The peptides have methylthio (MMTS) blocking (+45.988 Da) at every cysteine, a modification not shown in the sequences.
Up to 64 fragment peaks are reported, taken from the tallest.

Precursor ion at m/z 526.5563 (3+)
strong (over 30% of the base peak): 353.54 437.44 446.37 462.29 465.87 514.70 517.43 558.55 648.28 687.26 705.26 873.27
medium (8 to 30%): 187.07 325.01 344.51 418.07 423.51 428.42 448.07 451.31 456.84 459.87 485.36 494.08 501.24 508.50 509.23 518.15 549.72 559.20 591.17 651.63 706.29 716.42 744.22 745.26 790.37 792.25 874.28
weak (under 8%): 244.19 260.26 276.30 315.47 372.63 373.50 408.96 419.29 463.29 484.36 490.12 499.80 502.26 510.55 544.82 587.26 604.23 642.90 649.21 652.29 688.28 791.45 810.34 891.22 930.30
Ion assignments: 276.30 = y2 | 372.63 = b8(2+) | 418.07 = y8(2+) | 428.42 = b9-H2O(2+) | 437.44 = b9(2+) | 446.37 = y9(2+) | 456.84 = b10-H2O(2+) | 462.29 = y4 | 463.29 = y4+i | 465.87 = b10(2+) | 485.36 = b11-H2O(2+) | 494.08 = b11(2+) | 501.24 = b5 | 502.26 = b5+i | 549.72 = b12-H2O(2+) | 558.55 = b12(2+) | 587.26 = b13(2+) | 591.17 = y5 | 648.28 = y6 | 649.21 = y6+i | 651.63 = b14(2+) | 687.26 = b7 | 705.26 = y7 | 706.29 = y7+i | 716.42 = b15(2+) or y15-H2O(2+) | 744.22 = b8 | 745.26 = b8+i | 873.27 = b9 | 874.28 = b9+i | 891.22 = y9 | 930.30 = b10
Putative IDs:
1. KGEGEGEGEGGEGEEK, probability 0.99
Chemical formula: C61H96N18O31; Monoisotopic mass: 1576.6489 Da; Mass error: -1.2 ppm; Matched intensity: 65%; Bonds covered: 9 of 15; Stretches of unproven order: K1-E5, G6-E7, E15-K16

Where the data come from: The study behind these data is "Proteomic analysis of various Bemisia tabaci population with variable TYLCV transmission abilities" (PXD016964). Taxon: Bemisia tabaci. The sample: material: whole adult insects; medium: cotton seedlings. The digesting enzyme was trypsin. MS used: LTQ Orbitrap Velos. Fragment m/z values are accurate only to about 0.5.